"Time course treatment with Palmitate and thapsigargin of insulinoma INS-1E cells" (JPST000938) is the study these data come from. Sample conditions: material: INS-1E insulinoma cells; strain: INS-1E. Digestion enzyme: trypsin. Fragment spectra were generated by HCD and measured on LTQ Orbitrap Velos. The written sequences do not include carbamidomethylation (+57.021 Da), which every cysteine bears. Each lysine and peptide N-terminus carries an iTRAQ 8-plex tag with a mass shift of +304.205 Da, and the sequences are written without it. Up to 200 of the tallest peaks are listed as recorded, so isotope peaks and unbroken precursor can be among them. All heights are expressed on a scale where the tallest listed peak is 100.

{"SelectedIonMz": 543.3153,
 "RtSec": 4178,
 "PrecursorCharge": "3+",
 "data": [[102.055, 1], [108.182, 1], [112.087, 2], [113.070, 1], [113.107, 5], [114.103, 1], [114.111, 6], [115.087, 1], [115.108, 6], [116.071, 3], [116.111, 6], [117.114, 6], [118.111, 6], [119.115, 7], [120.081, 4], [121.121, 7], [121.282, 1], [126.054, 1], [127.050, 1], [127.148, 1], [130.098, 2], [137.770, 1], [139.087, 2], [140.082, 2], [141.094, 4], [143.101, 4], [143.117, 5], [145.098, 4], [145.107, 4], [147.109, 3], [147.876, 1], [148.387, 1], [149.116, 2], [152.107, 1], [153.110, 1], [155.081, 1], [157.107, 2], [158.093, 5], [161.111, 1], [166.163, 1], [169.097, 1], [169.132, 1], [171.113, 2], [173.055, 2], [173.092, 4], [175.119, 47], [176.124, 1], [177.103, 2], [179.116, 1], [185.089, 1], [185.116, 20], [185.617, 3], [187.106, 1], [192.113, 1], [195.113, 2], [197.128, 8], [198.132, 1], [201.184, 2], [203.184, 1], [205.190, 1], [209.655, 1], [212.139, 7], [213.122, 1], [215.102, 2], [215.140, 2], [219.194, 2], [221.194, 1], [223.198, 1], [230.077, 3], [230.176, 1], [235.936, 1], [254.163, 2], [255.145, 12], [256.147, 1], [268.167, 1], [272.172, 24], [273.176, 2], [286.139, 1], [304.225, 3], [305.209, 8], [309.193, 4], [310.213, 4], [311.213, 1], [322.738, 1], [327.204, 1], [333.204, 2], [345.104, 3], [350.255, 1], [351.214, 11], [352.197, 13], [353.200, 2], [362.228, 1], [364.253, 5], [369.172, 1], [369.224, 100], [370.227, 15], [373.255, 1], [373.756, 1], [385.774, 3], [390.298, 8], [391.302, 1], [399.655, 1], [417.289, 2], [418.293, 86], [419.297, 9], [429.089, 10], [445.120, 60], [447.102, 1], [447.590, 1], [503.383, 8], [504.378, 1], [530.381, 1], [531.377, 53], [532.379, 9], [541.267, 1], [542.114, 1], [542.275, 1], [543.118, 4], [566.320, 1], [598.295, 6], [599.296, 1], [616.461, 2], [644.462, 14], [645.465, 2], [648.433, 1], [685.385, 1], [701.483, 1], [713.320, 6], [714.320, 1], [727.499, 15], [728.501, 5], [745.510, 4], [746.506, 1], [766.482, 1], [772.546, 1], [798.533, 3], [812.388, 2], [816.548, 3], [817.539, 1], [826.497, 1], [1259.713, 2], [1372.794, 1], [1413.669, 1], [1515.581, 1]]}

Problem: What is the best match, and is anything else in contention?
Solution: LILTAVDGGDPPR (0.99)

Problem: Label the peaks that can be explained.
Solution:
imm R-NH3: 112.087
reporter: 113.107
reporter: 114.103
reporter: 114.111
reporter: 115.108
reporter: 116.111
reporter: 117.114
reporter: 118.111
reporter: 119.115
reporter: 121.121
AV-CO internal: 143.117
TA-CO internal: 145.098
TA-H2O internal: 155.081
y_1-H2O: 157.107
y_1-NH3: 158.093
AV internal: 171.113
DG internal: 173.055
TA internal: 173.092
y_1: 175.119
y_1 13C: 176.124
y_3 2+: 185.116
y_3 2+ 13C: 185.617
VD-CO internal: 187.106
PP internal: 195.113
LT-H2O internal: 197.128
LT-H2O internal 13C: 198.132
VD internal: 215.102
LT internal: 215.140
DGG internal: 230.077
y_2-H2O: 254.163
y_2-NH3: 255.145
y_2-NH3 13C: 256.147
y_2: 272.172
y_2 13C: 273.176
AVD internal: 286.139
whole tag: 305.209
DGGD internal: 345.104
y_3-H2O: 351.214
y_3-NH3: 352.197
y_3-NH3 13C: 353.200
y_3: 369.224
y_3 13C: 370.227
a_1: 390.298
a_1 13C: 391.302
b_1: 418.293
b_1 13C: 419.297
a_2: 503.383
a_2 13C: 504.378
b_2: 531.377
b_2 13C: 532.379
y_5: 541.267
y_6: 598.295
y_6 13C: 599.296
b_3: 644.462
b_3 13C: 645.465
y_7: 713.320
y_7 13C: 714.320
b_4-H2O: 727.499
b_4-H2O 13C: 728.501
b_4: 745.510
b_4 13C: 746.506
b_5-H2O: 798.533
y_8: 812.388
b_5: 816.548
b_5 13C: 817.539
b_10: 1259.713

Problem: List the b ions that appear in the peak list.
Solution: b1, b2, b3, b4, b5 and b10.

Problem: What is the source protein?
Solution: RCG49295, isoform CRA_h (Pcdhgb2, A6J391, Rattus norvegicus), residues 209 to 221.

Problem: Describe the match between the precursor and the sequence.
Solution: The calculated value is m/z 543.3155, and the resulting error is -0.4 ppm.